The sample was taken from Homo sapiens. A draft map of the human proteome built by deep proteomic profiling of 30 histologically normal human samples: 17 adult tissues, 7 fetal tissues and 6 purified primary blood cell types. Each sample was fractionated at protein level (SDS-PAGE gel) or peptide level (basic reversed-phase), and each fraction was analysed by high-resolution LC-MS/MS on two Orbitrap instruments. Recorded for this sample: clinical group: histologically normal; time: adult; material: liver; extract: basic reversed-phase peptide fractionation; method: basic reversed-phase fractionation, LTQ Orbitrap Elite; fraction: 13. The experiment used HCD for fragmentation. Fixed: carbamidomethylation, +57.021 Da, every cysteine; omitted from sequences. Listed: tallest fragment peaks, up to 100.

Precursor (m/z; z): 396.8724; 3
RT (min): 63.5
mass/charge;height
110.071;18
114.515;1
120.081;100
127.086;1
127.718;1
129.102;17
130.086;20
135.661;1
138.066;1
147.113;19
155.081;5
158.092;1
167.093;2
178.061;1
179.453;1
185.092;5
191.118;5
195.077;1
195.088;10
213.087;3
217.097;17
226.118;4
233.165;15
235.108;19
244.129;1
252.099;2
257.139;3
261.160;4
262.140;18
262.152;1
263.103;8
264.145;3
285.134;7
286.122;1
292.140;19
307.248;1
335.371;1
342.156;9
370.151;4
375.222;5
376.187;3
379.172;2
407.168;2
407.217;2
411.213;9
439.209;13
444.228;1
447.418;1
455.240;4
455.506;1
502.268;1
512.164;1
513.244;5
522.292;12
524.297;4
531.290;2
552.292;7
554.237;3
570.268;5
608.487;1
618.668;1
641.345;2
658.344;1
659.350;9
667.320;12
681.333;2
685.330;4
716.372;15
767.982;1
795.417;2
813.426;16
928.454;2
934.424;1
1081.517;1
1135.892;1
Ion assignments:
147.113 → y1 +K
262.140 → y2 +D
375.222 → y3 +L
522.292 → y4 +F
659.350 → y5 +H
716.372 → y6 +G
813.426 → y7 +P
407.217 → y7(2+)
928.454 → y8 +D
261.160 → b2 +IF
376.187 → b3 +D
667.320 → b6 +PGH
129.102 → y1-H2O
130.086 → y1-NH3
244.129 → y2-H2O
641.345 → y5-H2O
795.417 → y7-H2O
233.165 → a2
127.086 → PG-CO internal
155.081 → PG internal
167.093 → GH-CO internal
185.092 → DP-CO internal
195.088 → GH internal
213.087 → DP internal
235.108 → FD-CO internal
257.139 → HF-CO internal
263.103 → FD internal
285.134 → HF internal
292.140 → PGH internal
342.156 → GHF internal
407.168 → DPGH internal
439.209 → PGHF internal
455.240 → GHFL internal
513.244 → HFLD internal
552.292 → PGHFL internal
110.071 → imm. H
120.081 → imm. F
Leading candidate: IFDPGHFLDK
Chance of being right: 0.99
Other candidates: -
PTMs: none
Elemental formula: C57H81N13O15
Error: -1.8 ppm
Protein: Cytochrome P450 2C8 (CYP2C8, P10632)
Location: 406-415
Observed mass: 1187.595 Da
Order not shown by the fragments: I1-F2